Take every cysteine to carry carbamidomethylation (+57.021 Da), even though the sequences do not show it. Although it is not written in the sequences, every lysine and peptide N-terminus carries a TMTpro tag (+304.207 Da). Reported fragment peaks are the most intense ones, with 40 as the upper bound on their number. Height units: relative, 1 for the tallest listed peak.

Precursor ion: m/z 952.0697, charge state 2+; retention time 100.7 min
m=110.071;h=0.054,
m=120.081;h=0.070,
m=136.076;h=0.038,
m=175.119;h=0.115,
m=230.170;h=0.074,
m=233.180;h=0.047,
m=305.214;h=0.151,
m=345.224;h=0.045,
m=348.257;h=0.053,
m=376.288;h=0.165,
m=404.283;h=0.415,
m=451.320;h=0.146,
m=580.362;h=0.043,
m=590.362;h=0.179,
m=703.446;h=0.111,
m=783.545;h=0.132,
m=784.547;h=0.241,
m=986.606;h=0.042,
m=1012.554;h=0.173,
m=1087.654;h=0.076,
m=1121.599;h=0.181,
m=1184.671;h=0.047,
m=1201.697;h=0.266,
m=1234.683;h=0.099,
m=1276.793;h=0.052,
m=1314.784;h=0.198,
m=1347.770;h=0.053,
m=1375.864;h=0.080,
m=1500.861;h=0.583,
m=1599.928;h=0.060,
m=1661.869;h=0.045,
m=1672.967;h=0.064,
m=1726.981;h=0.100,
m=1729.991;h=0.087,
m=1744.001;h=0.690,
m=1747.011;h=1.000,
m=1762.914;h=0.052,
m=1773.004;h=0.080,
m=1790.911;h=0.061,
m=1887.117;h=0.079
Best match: VWINTSDIILVGLR [good, 90%]
Molecular formula: C82[13C]7H148N20[15N]2O23; Theoretical neutral mass: 1902.1263 Da; Mass error: -0.8 ppm; Cleavages seen: 6 of 13; From protein: Eukaryotic translation initiation factor 4C (Eif1ax, A0A8I6GJ49); Position in protein: 69-82; Organism: Rattus norvegicus; Observed mass: 1902.125 Da
Labelled peaks:
* 175.119 = y1
* 345.224 = y3
* 783.545 = y7
* 404.283 = b1
* 590.362 = b2
* 703.446 = b3
* 376.288 = a1
* 305.214 = intact tag

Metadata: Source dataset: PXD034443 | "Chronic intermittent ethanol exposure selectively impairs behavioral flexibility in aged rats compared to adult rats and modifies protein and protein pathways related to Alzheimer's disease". The sample derives from Rattus norvegicus. Proteolysis: trypsin. The instrument was Q Exactive HF.